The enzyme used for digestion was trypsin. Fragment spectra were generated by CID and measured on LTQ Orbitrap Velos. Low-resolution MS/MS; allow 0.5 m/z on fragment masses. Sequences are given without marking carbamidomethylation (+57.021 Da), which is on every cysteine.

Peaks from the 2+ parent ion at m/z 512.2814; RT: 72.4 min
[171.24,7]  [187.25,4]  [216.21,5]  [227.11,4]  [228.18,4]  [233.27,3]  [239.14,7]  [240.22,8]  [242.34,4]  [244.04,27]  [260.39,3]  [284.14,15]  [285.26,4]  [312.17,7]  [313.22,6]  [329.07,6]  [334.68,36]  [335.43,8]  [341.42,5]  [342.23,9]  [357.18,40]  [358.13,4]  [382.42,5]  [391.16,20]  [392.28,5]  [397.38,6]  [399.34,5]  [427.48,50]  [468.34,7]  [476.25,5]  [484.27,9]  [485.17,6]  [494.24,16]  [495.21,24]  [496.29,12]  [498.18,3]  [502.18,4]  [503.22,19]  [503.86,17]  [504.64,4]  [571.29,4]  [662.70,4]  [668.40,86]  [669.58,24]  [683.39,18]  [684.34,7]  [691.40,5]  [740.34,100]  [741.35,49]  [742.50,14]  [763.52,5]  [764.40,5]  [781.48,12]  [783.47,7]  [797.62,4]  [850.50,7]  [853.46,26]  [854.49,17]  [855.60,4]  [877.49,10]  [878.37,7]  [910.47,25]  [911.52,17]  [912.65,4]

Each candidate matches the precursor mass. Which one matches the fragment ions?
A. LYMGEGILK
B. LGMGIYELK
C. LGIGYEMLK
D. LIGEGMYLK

The answer is C. Compare the matched b and y ions: 4 for A, 7 for B, 14 for C and 9 for D.

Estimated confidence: 99%
What each peak is:
mz,ion
740.34,y6
427.48,y7++
741.35,y6 13C
853.46,y7
910.47,y8
391.16,y3
683.39,y5
854.49,y7 13C
911.52,y8 13C
284.14,b3
877.49,b8
342.23,y5++
171.24,b2
684.34,y5 13C
764.40,b7
392.28,y3 13C
476.25,a5
502.18,y4-H2O